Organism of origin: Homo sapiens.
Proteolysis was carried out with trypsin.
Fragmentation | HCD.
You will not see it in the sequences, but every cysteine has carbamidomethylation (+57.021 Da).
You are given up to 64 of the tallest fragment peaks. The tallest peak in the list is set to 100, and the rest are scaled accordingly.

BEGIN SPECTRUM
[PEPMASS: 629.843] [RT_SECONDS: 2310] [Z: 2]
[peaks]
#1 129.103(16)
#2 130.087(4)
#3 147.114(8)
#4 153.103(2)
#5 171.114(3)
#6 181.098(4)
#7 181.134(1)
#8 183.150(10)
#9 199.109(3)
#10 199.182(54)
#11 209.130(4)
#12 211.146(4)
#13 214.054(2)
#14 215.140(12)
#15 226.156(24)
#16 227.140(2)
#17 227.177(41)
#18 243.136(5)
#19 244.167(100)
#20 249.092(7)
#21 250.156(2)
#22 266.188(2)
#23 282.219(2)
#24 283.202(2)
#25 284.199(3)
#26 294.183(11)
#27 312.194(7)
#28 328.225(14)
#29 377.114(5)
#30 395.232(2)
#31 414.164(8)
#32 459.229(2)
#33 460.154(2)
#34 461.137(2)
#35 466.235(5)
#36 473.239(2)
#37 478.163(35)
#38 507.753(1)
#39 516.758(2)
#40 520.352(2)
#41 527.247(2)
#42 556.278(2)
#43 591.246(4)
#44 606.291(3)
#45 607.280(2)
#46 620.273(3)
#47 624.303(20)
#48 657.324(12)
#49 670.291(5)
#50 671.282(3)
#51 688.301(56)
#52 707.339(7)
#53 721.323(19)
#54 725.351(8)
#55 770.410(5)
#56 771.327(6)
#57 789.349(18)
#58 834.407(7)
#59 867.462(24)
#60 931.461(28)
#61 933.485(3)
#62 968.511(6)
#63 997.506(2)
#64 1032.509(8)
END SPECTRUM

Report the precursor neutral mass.
1257.671 Da, obtained as 2 × (m/z − 1.00728).

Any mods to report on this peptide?
Yes, as follows: oxidation on M7.

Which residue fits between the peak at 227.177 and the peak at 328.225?
The residue matching the gap of 101.048 is threonine (T), residue mass 101.048.

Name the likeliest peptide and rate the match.
LLTPITM(ox)NDPK
Chance of being right: 0.99

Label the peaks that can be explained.
129.103  y1-18
130.087  y1-17
147.114  y1
171.114  int TP-28
181.098  int TP-18
183.150  int PI-28
199.109  int TP
199.182  a2
211.146  int PI
215.140  int LT
226.156  y2-18
227.140  y2-17
227.177  b2
244.167  y2
249.092  int TM(ox)
294.183  int LTP-18
312.194  int LTP
328.225  b3
377.114  int M(ox)ND
459.229  int PITM(ox)
466.235  y8^2
473.239  y4
478.163  int TM(ox)ND
507.753  y9-18^2
516.758  y9^2
520.352  b5-18
556.278  y5-64
620.273  y5
657.324  y6-64
688.301  int PITM(ox)ND
721.323  y6
770.410  y7-64
834.407  y7
867.462  y8-64
931.461  y8
968.511  y9-64
997.506  b9-18
1032.509  y9

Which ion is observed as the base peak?
Peak m/z 244.167 -> y2: the last 2 residues (PK), charge 1+.

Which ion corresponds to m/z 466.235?
m/z 466.235 is identified as y8^2, representing the last 8 residues (PITMNDPK), charge 2+.